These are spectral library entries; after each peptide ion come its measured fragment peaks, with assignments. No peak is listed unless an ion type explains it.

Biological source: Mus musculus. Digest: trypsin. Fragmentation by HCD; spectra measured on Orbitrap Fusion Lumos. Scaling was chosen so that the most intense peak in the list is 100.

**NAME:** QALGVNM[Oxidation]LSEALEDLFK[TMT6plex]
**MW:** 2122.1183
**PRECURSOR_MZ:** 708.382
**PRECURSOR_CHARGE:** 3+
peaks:
[120.081,19%] (Imm-F)
[157.133,10%] (internal-AL-CO)
[185.128,5%] (internal-AL)
[199.071,7%] (internal-SE-H2O)
[201.124,9%] (internal-LS)
[215.139,6%] (internal-LE-CO)
[217.082,5%] (internal-SE)
[229.118,5%] (internal-DL)
[230.170,36%] (cleaved tag)
[243.134,9%] (internal-LE)
[262.085,5%] (internal-NM[Oxidation])
[288.119,8%] (internal-SEA)
[296.161,5%] (b(3)-NH3)
[313.187,6%] (b(3))
[353.182,7%] (b(4)-NH3)
[358.161,8%] (internal-LED)
[375.170,5%] (internal-NM[Oxidation]L)
[376.276,86%] (y(1))
[441.281,4%] (a(5))
[452.251,7%] (b(5)-NH3)
[469.276,7%] (b(5))
[523.344,100%] (y(2))
[565.309,4%] (b(6)-H2O)
[583.319,5%] (b(6))
[636.429,24%] (y(3))
[713.328,16%] (b(7)-NH3)
[730.360,9%] (b(7))
[733.439,4%] (y(4)-H2O)
[751.456,32%] (y(4))
[826.407,5%] (b(8)-NH3)
[843.436,9%] (b(8))
[880.499,20%] (y(5))
[993.582,11%] (y(6))
[1041.502,4%] (b(10)-H2O)
[1059.516,6%] (b(10))
[1064.617,5%] (y(7))
[1130.547,8%] (b(11))
Probability: 0.99

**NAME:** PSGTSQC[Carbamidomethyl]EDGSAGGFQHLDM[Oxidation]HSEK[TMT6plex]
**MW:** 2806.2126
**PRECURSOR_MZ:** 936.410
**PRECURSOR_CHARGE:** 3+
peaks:
[120.081,17%] (Imm-F)
[157.097,29%] (a(2))
[167.082,8%] (b(2)-H2O)
[185.092,22%] (b(2))
[216.098,13%] (internal-GSA)
[224.103,21%] (b(3)-H2O)
[228.098,15%] (internal-SGT-H2O)
[230.170,41%] (cleaved tag)
[242.113,25%] (b(3))
[246.108,8%] (internal-SGT)
[315.167,11%] (a(4))
[325.151,19%] (b(4)-H2O)
[343.161,23%] (b(4))
[365.208,8%] (y(4) 2+)
[366.178,8%] (internal-HLD)
[376.276,51%] (y(1))
[405.107,12%] (internal-C[Carbamidomethyl]ED)
[412.183,10%] (b(5)-H2O)
[430.193,7%] (b(5))
[494.236,6%] (internal-QHLD)
[505.318,41%] (y(2))
[540.241,12%] (b(6)-H2O)
[558.252,14%] (b(6))
[574.341,7%] (y(3)-H2O)
[592.350,97%] (y(3))
[729.409,71%] (y(4))
[783.896,18%] (y(12)-CH4SO 2+)
[812.446,78%] (y(5)-CH4SO)
[815.895,9%] (y(12) 2+)
[819.415,13%] (y(13)-CH4SO 2+)
[819.917,17%] (y(13)-CH4SO 2+ isotope)
[851.415,7%] (y(13) 2+)
[851.918,8%] (y(13) 2+ isotope)
[876.446,8%] (y(5))
[891.442,25%] (y(15)-CH4SO 2+)
[891.943,36%] (y(15)-CH4SO 2+ isotope)
[923.443,14%] (y(15) 2+)
[927.473,100%] (y(6)-CH4SO)
[962.352,17%] (b(9))
[991.472,22%] (y(6))
[1040.557,57%] (y(7)-CH4SO)
[1104.553,11%] (y(7))
[1177.616,43%] (y(8)-CH4SO)
[1241.615,12%] (y(8))
[1452.745,6%] (y(10)-CH4SO)
[1566.778,7%] (y(12)-CH4SO)
[1567.785,12%] (y(12)-CH4SO isotope)
Probability: 0.99